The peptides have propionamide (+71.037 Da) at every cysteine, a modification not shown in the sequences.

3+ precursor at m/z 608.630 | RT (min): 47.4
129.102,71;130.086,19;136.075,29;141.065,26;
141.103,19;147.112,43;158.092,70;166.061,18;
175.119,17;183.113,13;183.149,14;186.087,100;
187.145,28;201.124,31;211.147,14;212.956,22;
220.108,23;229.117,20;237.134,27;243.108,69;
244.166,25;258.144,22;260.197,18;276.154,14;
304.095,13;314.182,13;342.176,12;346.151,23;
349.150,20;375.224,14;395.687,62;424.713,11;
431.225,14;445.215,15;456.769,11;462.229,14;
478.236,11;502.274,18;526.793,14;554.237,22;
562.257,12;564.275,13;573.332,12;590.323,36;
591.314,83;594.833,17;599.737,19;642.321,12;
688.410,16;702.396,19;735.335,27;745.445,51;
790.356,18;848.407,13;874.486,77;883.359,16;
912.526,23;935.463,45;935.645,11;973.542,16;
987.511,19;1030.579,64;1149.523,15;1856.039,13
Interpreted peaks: 147.112 y1, 478.236 y4, 735.335 y6, 848.407 y7, 424.713 y7++, 935.463 y8, 1149.523 y10, 237.134 b2, 562.257 b5, 790.356 b7, 395.687 b7++, 445.215 b8++, 129.102 y1-H2O, 130.086 y1-NH3, 201.124 y2-NH3
ID: VHMGHLDVSLEQEMAK [high, 99%]
Chemical formula: C77H126N22O25S2 | Calculated mass: 1822.8706 Da | Intensity explained: 25% | Bonds covered: 9 of 15 | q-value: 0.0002 | Order not shown by the fragments: V1-H2, M3-H5, E11-Q12, E13-A15
Another precursor seems to contribute: NAGVEGSLIVEK (2+, m/z 608.33): 186.087 b2, 243.108 b3, 276.154 y2, 342.176 b4, 375.224 y3, 745.445 y7, 874.486 y8, 1030.579 y10

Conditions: The sample is from Bos taurus. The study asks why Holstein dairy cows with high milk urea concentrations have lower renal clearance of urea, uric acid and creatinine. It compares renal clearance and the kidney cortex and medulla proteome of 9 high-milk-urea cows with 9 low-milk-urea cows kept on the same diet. Peptides were produced with trypsin as the protease. Data acquired on Q Exactive HF.